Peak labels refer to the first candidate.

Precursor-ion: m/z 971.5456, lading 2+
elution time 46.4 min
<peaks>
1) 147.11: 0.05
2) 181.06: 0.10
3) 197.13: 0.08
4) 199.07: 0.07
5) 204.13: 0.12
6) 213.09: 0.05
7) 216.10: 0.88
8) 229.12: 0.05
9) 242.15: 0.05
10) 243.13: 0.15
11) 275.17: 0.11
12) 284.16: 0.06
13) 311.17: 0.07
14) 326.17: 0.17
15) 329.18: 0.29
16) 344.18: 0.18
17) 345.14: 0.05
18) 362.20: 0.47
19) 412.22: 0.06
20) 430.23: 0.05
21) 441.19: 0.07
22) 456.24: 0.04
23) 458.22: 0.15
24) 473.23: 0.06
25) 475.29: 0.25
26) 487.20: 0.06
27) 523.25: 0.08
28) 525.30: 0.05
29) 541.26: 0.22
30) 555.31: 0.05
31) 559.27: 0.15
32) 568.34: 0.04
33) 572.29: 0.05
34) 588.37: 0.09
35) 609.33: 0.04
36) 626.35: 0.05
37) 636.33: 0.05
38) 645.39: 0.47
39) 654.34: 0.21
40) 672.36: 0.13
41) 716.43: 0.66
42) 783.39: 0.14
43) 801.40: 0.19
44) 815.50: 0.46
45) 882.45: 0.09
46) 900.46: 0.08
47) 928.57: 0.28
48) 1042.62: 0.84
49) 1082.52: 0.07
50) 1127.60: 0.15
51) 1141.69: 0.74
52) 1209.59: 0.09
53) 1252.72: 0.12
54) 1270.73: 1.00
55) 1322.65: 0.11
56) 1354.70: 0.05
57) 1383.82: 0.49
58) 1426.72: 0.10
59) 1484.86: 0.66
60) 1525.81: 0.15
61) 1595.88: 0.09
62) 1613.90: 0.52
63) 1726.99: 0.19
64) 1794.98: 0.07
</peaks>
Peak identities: y13 1270.73, b2 216.10, y11 1042.62, y12 1141.69, y15 1484.86, y8 716.43, y16 1613.90, y14 1383.82, y4 362.20, y7 645.39, y9 815.50, b3 329.18, y10 928.57, y5 475.29, b5-18 541.26, b6-18 654.34, y17 1726.99, b7 801.40, int(IET) 344.18, int(IET-18) 326.17, b4 458.22, b10 1127.60, int(IE) 243.13, b5 559.27, b7-18 783.39, b6 672.36, y2 204.13, y13-18 1252.72, y3 275.17, b8-18 882.45, y6 588.37, b8 900.46, b4-17 441.19, b3-18 311.17, b2-17 199.07, int(QI) 242.15, a4 430.23, y1 147.11, int(EV) 229.12, int(LEVN) 456.24
Match: SQIETLEVNLVAGLISAGK
Match probability: 0.99
Precursor error: -0.8 ppm
Intensity explained: 87%
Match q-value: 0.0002
Observed mass: 1941.077 Da

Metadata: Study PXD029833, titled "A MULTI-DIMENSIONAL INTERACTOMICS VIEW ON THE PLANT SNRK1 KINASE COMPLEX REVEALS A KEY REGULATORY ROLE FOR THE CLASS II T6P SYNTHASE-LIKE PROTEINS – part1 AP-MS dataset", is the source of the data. Sample species: Arabidopsis thaliana. enzyme=trypsin.